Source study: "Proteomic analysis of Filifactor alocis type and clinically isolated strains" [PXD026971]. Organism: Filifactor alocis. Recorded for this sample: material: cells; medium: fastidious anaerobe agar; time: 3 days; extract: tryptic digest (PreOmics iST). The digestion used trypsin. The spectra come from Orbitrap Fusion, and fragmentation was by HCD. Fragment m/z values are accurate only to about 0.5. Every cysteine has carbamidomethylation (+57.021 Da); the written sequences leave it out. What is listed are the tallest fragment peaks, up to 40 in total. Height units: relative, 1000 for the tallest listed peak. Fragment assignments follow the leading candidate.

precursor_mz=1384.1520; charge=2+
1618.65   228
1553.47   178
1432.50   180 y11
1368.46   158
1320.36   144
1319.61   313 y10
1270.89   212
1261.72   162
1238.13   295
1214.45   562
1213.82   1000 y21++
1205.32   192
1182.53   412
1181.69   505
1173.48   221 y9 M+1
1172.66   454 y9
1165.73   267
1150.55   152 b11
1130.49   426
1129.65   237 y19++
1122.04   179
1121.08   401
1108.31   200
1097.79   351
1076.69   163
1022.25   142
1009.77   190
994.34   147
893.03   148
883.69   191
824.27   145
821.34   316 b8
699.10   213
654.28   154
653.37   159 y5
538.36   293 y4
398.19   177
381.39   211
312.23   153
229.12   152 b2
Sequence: IDIPAPDVNTNGQIM[Oxidation]SWM[Oxidation]VDEYVK
P(correct): 0.90
Close rivals: -
Formula: C121H187N29O41S2
Theoretical neutral mass: 2766.2881 Da
Observed mass: 2766.289 Da
Stretches of unproven order: I1-D2, P4-A5, P6-V8, N9-N11, G12-Q13, S16-V19, E21-K24